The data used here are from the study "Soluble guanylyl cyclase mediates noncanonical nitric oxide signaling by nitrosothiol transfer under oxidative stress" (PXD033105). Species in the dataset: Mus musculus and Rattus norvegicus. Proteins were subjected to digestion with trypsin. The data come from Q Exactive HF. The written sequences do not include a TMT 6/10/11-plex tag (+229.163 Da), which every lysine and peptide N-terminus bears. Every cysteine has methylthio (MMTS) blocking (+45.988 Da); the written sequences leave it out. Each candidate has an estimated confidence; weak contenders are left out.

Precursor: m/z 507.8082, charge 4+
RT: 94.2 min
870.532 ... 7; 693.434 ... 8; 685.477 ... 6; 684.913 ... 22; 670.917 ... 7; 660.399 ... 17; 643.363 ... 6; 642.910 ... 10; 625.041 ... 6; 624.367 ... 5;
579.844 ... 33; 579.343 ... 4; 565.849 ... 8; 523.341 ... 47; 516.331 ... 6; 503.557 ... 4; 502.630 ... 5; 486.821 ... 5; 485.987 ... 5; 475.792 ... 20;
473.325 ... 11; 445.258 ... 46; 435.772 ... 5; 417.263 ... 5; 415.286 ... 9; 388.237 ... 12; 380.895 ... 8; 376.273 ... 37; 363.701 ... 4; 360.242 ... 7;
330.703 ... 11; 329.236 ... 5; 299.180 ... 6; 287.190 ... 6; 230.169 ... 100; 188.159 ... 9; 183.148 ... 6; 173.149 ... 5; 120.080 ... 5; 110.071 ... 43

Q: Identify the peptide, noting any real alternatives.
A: GTGPTTGKPLHFK
Posterior probability: 0.99

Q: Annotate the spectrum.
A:
376.273 → y_1
523.341 → y_2
660.399 → y_3
330.703 → y_3^2+
870.532 → y_5
435.772 → y_5^2+
642.910 → y_7^2+
693.434 → y_8^2+
287.190 → b_1
388.237 → b_2
445.258 → b_3
643.363 → b_5
579.844 → b_8^2+
684.913 → b_10^2+
502.630 → b_11^3+
360.242 → a_2
417.263 → a_3
415.286 → GK internal
516.331 → TGK internal
110.071 → imm. H
120.080 → imm. F
230.169 → tag ion

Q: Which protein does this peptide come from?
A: Peptidyl-prolyl cis-trans isomerase D (Ppid, Q6DGG0, Rattus norvegicus), residues 57 to 69 (other genes whose proteins hold it: 2).

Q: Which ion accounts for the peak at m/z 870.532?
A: It is y_5 at m/z 870.532: the last 5 residues (PLHFK), charge 1+.

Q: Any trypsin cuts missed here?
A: It has none.

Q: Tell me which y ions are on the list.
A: y1, y2, y3, y5, y7 and y8.